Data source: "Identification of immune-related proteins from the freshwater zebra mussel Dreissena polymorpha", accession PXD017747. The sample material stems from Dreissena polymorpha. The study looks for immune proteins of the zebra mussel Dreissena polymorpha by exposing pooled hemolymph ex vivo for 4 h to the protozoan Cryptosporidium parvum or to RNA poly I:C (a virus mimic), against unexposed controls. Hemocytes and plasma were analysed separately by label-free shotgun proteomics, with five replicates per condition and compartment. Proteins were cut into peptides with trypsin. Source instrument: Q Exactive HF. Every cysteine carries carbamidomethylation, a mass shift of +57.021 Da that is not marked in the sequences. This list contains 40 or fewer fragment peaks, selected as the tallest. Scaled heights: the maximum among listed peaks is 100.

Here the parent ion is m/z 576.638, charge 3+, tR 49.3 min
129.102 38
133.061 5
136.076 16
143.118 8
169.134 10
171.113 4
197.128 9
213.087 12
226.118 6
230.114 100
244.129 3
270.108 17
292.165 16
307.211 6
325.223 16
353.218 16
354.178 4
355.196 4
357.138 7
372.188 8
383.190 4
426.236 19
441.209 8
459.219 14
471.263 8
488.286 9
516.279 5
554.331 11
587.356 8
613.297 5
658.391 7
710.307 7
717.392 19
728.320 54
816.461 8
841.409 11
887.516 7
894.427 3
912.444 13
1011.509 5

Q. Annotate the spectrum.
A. 133.06 is y1 +N | 230.11 is y2 +P | 426.24 is y4 +PV | 554.33 is y5 +K | 717.39 is y6 +Y | 816.46 is y7 +V | 244.13 is b2 +DK | 372.19 is b4 +GA | 459.22 is b5 +S | 613.30 is b7 +PG | 728.32 is b8 +D | 841.41 is b9 +I | 912.44 is b10 +A | 1011.51 is b11 +V | 213.09 is y2-NH3 | 226.12 is b2-H2O | 354.18 is b4-H2O | 441.21 is b5-H2O | 710.31 is b8-H2O | 894.43 is b10-H2O | 143.12 is internal AV-CO | 169.13 is internal PV-CO | 171.11 is internal AV | 197.13 is internal PV | 270.11 is internal PGD | 292.17 is internal YK | 325.22 is internal KPV | 357.14 is internal SPGD | 383.19 is internal PGDI | 488.29 is internal VYKP | 136.08 is imm Y

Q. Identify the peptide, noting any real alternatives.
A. DKGASPGDIAVYKPVPN
Assignment confidence: 99%

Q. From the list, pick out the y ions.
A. y1, y2, y4, y5, y6 and y7.

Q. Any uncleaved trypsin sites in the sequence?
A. Number missed: 1, directly after K2.

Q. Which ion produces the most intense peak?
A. m/z 230.114 = y2; the last 2 residues (PN), charge 1+.

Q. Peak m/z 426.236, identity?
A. m/z 426.236 represents y4, namely the last 4 residues (PVPN), charge 1+.